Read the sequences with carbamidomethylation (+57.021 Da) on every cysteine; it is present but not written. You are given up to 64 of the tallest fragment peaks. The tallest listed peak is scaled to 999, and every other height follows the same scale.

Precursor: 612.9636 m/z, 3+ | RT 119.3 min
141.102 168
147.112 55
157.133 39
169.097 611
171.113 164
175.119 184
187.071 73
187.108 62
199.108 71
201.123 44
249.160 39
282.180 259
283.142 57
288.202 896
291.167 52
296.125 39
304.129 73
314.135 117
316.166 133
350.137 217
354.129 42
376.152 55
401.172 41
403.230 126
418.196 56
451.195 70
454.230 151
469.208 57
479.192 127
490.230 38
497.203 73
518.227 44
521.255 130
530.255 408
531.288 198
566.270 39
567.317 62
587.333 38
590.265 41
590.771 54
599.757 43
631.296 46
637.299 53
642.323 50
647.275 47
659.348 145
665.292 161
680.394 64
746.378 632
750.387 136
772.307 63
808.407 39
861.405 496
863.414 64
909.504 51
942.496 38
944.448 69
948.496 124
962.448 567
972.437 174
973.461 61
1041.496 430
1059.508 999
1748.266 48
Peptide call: EGYFPALPTDSQQDLR
Certainty: very strong
Modifications: none | Calculated monoisotopic mass: 1835.8690 Da | Intensity explained: 78% | Bonds covered: 13 of 15 | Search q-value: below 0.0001 | Protein: Glutamine synthetase (B9G79_16980, A0A1Z3NCI2) | Observed mass: 1835.869 Da | Residues the ladder does not order: E1-G2, P5-A6
Fragment ions:
internal PA-CO	141.102
internal PA	169.097
internal PT-CO	171.113
y(1)	175.119
b(2)	187.071
internal PT	199.108
internal PAL	282.180
y(2)	288.202
internal PTD-H2O	296.125
internal PTD	314.135
internal FPA	316.166
b(3)	350.137
y(3)	403.230
a(4)	469.208
b(4)-H2O	479.192
b(4)	497.203
y(9)-H2O(2+)	521.255
y(9)(2+)	530.255
y(4)	531.288
a(6)	637.299
y(5)-NH3	642.323
y(5)	659.348
b(6)	665.292
y(6)	746.378
y(7)	861.405
y(8)-H2O	944.448
y(8)	962.448
y(9)-H2O	1041.496
y(9)	1059.508

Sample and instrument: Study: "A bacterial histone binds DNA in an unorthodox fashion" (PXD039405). Experimental condition: organism: Bdellovibrio bacteriovorus; material: cells; extract: whole cell extract; method: Q Exactive, HCD, 120 min gradient. Digested with trypsin. The data were collected using HCD fragmentation.